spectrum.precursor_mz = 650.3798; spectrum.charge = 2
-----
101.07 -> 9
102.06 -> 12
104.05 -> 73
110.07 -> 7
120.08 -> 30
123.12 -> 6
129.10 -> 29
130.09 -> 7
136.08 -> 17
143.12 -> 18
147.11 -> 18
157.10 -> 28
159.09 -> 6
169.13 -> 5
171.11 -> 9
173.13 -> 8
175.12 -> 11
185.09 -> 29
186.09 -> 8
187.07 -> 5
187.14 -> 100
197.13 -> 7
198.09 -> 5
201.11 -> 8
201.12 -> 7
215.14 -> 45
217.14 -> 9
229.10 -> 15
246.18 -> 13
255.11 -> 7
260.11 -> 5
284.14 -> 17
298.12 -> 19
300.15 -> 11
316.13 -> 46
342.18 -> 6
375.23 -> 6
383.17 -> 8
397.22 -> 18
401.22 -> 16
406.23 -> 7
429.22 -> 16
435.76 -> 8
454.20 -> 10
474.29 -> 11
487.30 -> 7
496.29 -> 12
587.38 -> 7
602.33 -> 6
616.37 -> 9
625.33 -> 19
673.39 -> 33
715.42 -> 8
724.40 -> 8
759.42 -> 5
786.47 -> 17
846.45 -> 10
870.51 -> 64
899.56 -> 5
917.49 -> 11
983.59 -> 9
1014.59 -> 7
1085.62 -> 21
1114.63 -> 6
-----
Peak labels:
- y1 +K, 147.11
- y4 +TGT, 406.23
- y6 +PL, 616.37
- y7 +G, 673.39
- y8 +L, 786.47
- y9 +L, 899.56
- y10 +D, 1014.59
- y11 +A, 1085.62
- b2 +TI, 215.14
- y1-H2O, 129.10
- y1-NH3, 130.09
- b2-H2O, 197.13
- a2, 187.14
- IAD internal, 300.15
Peptide call: TIADLLGPLTGTK - 0.99
PTMs: none | Formula: C58H102N14O19 | Calculated mass: 1298.7446 Da | Error: +0.4 ppm | Explained intensity: 31% | Bonds covered: 8 of 12 | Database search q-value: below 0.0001 | Source protein: Mercuric reductase (Esi_0006_0185, D8LQL6) | Position in protein: 27-39 | Neutral mass: 1298.745 Da | Residues the ladder does not order: T1-I2, P8-L9, T10-T12
Likely also present: SPMLPWIVEVK (2+, m/z 649.86): b2 185.09, y2 246.18, b3 316.13, y3 375.23, b4 429.22, y4 474.29, y5 587.38, y7 870.51, y8 983.59, y9 1114.63

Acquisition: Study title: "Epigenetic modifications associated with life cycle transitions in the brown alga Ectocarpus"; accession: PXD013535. Sample organism: Ectocarpus siliculosus. Conditions of this sample: strain: Ec32; material: histones from isolated nuclei; extract: acid-extracted histones, SDS-PAGE gel band, protease digest. Digestion was done with trypsin. Fragmentation by HCD; spectra measured on Q Exactive HF-X.